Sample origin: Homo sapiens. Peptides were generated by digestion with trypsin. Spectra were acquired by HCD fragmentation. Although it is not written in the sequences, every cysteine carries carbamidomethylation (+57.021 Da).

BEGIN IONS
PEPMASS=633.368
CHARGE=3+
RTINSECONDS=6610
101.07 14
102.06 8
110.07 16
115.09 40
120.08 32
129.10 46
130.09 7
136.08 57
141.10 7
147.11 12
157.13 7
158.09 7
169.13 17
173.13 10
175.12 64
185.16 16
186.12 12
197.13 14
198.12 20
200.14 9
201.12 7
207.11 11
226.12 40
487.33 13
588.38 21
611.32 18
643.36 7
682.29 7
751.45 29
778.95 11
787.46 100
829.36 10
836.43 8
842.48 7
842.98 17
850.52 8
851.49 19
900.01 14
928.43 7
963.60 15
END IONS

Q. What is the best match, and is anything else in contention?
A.
#1 VPQPERLDLVYTALKR [high, 99%]

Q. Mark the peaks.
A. immonium Q 101.07, immonium E 102.06, immonium Y 136.08, y_1-NH3 158.09, a_2 169.13, y_1 175.12, b_2 197.13, PQ-CO internal 198.12, y_3-NH3++ 200.14, PQ internal 226.12, y_4 487.33, y_5 588.38, PERLD internal 611.32, y_6 751.45, y_13-NH3++ 778.95, y_13++ 787.46, y_14-H2O++ 842.48, y_14-NH3++ 842.98, y_7 850.52, y_14++ 851.49, y_15++ 900.01, y_8 963.60